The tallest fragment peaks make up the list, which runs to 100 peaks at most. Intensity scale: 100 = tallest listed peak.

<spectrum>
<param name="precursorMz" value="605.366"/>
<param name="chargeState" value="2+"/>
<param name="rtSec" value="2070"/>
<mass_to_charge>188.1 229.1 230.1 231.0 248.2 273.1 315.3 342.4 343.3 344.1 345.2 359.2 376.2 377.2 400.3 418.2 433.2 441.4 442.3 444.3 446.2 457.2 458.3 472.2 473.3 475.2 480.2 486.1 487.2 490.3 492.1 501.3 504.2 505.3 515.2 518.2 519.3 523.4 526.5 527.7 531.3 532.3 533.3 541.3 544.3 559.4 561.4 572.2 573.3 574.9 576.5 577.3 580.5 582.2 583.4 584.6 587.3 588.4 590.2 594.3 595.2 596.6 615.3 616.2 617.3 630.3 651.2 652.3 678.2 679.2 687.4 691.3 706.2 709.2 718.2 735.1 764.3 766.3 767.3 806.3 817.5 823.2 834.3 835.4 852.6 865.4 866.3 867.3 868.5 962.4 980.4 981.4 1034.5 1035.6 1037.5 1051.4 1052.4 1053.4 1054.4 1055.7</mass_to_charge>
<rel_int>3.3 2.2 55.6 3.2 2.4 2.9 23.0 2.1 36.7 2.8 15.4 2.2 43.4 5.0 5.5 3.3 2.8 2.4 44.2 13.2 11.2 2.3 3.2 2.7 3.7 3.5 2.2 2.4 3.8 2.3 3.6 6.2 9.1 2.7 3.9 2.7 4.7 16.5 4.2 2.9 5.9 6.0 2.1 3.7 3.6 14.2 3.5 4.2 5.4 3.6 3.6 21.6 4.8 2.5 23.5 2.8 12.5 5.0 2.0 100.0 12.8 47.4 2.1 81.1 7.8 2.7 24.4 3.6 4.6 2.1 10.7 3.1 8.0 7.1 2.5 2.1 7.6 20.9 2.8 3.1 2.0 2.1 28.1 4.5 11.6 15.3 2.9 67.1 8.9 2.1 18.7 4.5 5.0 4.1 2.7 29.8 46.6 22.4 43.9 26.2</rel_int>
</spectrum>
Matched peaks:
376.2  y1
523.4  y2
594.3  y3
709.2  y4
766.3  y5
867.3  y6
343.3  b1
444.3  b2
501.3  b3
616.2  b4
687.4  b5
834.3  b6
359.2  y1-NH3
577.3  y3-NH3
817.5  b6-NH3
315.3  a1
473.3  a3
596.6  precursor-H2O^2+
377.2  y1 isotope
595.2  y3 isotope
617.3  b4 isotope
767.3  y5 isotope
835.4  b6 isotope
Top hit: [+229.1629]-ITGDAFK[+229.1629]
How sure: very strong, 99%
Mods: a TMT 6/10/11-plex tag on the N-terminus and a TMT 6/10/11-plex tag on K7 | Bonds covered: 6 of 6 | Residues whose order the peaks leave open: none

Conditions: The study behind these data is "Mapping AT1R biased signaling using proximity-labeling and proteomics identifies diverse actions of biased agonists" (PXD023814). Material from Homo sapiens was analysed. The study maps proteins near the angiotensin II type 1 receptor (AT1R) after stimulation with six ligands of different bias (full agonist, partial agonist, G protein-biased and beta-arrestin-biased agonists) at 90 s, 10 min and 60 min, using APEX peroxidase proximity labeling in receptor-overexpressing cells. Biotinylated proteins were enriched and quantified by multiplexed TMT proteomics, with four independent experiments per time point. Sample conditions: material: cells (streptavidin-enriched proximity-labeled proteins); genotype: doxycycline-inducible AT1R-APEX overexpression; extract: biotin-streptavidin enrichment; method: TMT multiplexed labeling, Orbitrap. Proteolysis: trypsin. Dissociation method: CID. Expect fragment mass errors of up to 0.5 m/z.